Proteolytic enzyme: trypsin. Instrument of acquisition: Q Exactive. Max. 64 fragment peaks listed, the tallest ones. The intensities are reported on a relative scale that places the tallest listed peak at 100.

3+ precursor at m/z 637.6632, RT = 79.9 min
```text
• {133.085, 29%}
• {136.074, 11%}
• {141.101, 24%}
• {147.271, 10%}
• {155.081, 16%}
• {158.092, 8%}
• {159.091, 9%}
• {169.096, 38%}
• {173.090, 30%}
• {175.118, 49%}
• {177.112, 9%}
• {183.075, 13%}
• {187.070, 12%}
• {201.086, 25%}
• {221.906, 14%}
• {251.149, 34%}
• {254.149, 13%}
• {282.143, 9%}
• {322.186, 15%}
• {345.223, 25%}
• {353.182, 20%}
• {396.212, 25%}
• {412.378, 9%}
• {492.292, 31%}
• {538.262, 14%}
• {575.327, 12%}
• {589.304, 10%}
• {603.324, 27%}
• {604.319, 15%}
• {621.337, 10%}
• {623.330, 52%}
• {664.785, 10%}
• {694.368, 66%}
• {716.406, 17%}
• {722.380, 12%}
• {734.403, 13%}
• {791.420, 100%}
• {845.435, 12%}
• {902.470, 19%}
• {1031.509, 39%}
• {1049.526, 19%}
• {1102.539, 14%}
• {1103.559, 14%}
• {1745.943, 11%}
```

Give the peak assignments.
- y1, 175.12
- y3, 345.22
- y4, 492.29
- y5, 623.33
- y6, 694.37
- y7, 791.42
- y7²⁺, 396.21
- b2, 201.09
- b6, 621.34
- b10, 1049.53
- y1-NH3, 158.09
- b2-H2O, 183.08
- b3-H2O, 282.14
- b4-H2O, 353.18
- b6-H2O, 603.32
- b7-H2O, 716.41
- b9-H2O, 902.47
- b10-H2O, 1031.51
- b11-H2O, 1102.54
- a2, 173.09
- int(AP-CO), 141.10
- int(AP), 169.10
- int(EG), 187.07
- int(LH), 251.15
- int(ALH), 322.19

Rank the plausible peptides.
EAVALHLEGEAPAMFGLR [99%]

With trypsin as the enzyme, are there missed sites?
No site was missed.

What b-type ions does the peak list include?
b2, b6 and b10.